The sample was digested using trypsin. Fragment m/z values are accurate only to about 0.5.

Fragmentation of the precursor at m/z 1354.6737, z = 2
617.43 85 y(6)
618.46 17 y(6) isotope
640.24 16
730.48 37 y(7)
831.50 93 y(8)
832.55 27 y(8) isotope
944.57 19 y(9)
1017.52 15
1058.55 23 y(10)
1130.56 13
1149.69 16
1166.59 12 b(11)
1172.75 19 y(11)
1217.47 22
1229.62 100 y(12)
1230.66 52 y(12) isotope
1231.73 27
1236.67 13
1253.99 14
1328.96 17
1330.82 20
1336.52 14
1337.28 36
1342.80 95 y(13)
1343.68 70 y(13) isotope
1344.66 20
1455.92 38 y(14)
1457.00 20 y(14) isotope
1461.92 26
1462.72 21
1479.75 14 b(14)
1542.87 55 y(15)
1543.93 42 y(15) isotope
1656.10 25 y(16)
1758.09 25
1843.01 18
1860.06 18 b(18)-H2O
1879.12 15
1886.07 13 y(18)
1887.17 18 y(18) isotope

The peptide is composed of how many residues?
26 residues.

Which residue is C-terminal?
Arginine, R.

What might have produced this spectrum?
1. ESSDGTVFETLSILGNNITIGGVDNR, probability 0.99

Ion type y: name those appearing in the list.
y6, y7, y8, y9, y10, y11, y12, y13, y14, y15, y16 and y18.

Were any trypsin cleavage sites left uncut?
There are none.

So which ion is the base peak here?
m/z 1229.62 = y(12); the last 12 residues (GNNITIGGVDNR), charge 1+.

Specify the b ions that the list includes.
b11 and b14.